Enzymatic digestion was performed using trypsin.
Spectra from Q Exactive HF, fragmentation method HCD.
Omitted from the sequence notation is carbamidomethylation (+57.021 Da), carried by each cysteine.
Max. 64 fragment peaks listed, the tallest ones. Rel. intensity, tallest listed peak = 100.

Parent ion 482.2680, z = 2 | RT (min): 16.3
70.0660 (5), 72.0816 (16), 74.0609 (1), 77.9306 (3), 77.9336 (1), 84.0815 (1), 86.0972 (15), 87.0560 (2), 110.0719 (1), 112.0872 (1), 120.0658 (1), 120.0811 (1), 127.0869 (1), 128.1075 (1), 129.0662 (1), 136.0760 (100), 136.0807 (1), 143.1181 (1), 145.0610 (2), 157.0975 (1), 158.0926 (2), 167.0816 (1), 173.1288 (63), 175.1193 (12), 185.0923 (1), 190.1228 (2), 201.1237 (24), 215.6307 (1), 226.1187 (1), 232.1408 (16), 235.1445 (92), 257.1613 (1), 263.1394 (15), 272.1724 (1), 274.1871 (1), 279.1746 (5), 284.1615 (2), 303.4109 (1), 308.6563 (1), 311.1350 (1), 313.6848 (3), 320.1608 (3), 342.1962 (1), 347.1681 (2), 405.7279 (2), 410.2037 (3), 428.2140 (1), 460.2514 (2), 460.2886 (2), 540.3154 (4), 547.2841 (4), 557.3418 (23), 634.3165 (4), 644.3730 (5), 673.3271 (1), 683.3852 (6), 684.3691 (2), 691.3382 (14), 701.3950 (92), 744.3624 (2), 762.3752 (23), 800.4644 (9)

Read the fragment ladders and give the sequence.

The precursor at m/z 482.2680 with charge 2+ has a neutral mass of 962.521 Da.

Start at 19.018 (water plus a proton) and follow the y series from the C-terminus:
y1 175.1193: +156.1015 = R
y2 274.1871: +99.0678 = V
y4 460.2886: +186.1015 = maybe S + V; order not shown
y5 557.3418: +97.0532 = P
y6 644.3730: +87.0312 = S
y7 701.3950: +57.0220 = G
y8 800.4644: +99.0694 = V
MH+ exceeds the last y ion by 163.06, corresponding to Y

Take a proton (1.007) as the start and read the b series from the N-terminus:
b2 263.1394: +262.1321 = maybe V + Y; order not shown
b3 320.1608: +57.0214 = G

Sequence with mass gaps: YVGSP[186.1015]VR.

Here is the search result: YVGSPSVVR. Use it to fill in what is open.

SV weighs 186.100, for the gap of 186.1015.
Total: 962.519 Da calculated, 962.521 Da from the precursor.

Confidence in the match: high, 99%
Peak labels:
| m/z | ion |
|---|---|
| 136.0760 | immonium Y |
| 235.1445 | a2 |
| 701.3950 | y7 |
| 557.3418 | y5 |
| 72.0816 | immonium V |
| 263.1394 | b2 |
| 175.1193 | y1 |
| 800.4644 | y8 |
| 683.3852 | y7-H2O |
| 279.1746 | y5 2+ |
| 644.3730 | y6 |
| 70.0660 | immonium P |
| 540.3154 | y5-NH3 |
| 320.1608 | b3 |
| 313.6848 | y6-H2O 2+ |
| 684.3691 | y7-NH3 |
| 460.2886 | y4 |
| 158.0926 | y1-NH3 |
| 284.1615 | internal PSV |
| 145.0610 | internal GS |
| 185.0923 | internal SP |
| 157.0975 | internal VG |
| 342.1962 | y7-H2O 2+ |
| 257.1613 | y2-NH3 |
| 112.0872 | immonium R-NH3 |
| 167.0816 | internal SP-H2O |
| 274.1871 | y2 |